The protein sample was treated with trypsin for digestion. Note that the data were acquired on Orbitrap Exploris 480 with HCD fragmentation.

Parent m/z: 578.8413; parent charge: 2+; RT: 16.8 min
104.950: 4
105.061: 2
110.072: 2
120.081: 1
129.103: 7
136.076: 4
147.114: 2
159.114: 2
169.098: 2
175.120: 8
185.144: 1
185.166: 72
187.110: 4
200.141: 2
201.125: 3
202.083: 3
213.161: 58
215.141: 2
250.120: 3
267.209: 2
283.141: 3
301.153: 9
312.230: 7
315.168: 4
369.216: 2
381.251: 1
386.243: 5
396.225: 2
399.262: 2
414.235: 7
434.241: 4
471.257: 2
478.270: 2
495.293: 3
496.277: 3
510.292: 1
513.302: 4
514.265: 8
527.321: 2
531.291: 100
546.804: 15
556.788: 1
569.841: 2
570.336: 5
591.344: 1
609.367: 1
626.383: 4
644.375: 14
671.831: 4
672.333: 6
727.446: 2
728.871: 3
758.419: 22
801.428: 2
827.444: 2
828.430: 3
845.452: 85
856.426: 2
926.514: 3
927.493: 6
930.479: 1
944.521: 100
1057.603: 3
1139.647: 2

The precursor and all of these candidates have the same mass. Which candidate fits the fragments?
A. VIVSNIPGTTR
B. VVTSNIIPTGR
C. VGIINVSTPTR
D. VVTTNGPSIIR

Final answer: A, VIVSNIPGTTR. How many b and y ions match? 12 for A, 3 for B, 2 for C and 2 for D.

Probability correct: 99%
Assigned peaks: 159.11 is VS-CO internal | 169.10 is VS-H2O internal | 175.12 is y1+ | 185.17 is a2+ | 187.11 is VS internal | 202.08 is SN internal | 213.16 is b2+ | 283.14 is VSN-H2O internal | 301.15 is VSN internal | 312.23 is b3+ | 315.17 is SNI internal | 369.22 is IPGT internal | 381.25 is b4-H2O+ | 399.26 is b4+ | 414.24 is IVSN internal | 434.24 is y4+ | 495.29 is b5-H2O+ | 496.28 is b5-NH3+ | 513.30 is b5+ | 514.27 is y5-NH3+ | 531.29 is y5+ | 569.84 is parent-H2O++ | 609.37 is b6-NH3+ | 644.38 is y6+ | 758.42 is y7+ | 827.44 is y8-H2O+ | 828.43 is y8-NH3+ | 845.45 is y8+ | 926.51 is y9-H2O+ | 927.49 is y9-NH3+ | 944.52 is y9+ | 1057.60 is y10+